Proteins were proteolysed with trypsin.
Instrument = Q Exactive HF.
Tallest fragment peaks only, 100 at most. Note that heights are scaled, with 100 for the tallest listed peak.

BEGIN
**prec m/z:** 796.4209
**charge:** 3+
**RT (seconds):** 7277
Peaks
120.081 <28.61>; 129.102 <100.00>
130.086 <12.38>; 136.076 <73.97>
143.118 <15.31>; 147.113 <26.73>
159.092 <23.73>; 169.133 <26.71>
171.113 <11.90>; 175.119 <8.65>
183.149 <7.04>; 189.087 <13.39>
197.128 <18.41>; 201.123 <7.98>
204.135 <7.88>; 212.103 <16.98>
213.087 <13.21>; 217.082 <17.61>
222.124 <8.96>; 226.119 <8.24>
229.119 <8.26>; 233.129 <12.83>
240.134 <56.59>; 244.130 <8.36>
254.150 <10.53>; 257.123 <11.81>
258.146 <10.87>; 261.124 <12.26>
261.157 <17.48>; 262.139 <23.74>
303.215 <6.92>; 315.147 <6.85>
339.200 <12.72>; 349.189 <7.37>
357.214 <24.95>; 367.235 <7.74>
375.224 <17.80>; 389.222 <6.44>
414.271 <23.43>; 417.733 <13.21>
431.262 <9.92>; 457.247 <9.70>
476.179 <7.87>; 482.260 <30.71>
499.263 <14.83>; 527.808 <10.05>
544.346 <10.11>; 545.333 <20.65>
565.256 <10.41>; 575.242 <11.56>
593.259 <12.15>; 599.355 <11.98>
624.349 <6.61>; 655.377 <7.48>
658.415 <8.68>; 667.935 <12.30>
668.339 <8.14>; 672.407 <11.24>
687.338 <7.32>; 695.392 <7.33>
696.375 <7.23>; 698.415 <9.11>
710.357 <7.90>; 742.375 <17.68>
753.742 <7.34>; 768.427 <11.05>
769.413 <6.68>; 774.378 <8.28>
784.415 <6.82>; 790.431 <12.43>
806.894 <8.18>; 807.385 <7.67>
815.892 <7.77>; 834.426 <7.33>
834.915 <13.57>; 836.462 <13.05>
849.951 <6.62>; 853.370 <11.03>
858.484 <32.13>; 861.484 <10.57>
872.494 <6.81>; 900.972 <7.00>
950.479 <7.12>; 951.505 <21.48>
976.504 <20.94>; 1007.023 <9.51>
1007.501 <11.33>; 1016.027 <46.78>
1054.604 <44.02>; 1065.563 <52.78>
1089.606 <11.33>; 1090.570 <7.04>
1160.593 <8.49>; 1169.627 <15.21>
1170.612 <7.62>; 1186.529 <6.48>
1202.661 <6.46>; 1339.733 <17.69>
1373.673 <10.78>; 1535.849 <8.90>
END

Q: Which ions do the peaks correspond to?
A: 147.113 is y1 +K, 262.139 is y2 +D, 375.224 is y3 +L, 1160.593 is y10, 836.462 is y14(2+), 900.972 is y15(2+) +E, 951.505 is y16(2+) +T, 1016.027 is y17(2+) +E, 1065.563 is y18(2+) +V, 258.146 is b2 +EK, 357.214 is b3 +V, 950.479 is b16(2+), 1007.023 is b17(2+) +L, 129.102 is y1-18, 130.086 is y1-17, 244.130 is y2-18, 698.415 is y6-17, 1007.501 is y17-17(2+), 240.134 is b2-18, 339.200 is b3-18

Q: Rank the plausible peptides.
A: EKVETELREICQDVLNLLDK
Estimated confidence: 99%
Alternative assignments: none in contention

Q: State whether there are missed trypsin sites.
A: 2 in total, after K2 and R8.

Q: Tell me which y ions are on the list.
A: y1, y2, y3, y10, y14, y15, y16, y17 and y18.

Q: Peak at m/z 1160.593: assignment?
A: The ion y10 accounts for m/z 1160.593: the last 10 residues (CQDVLNLLDK), charge 1+.

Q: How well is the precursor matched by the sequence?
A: The calculated m/z is 796.4211, so the error is -0.2 ppm.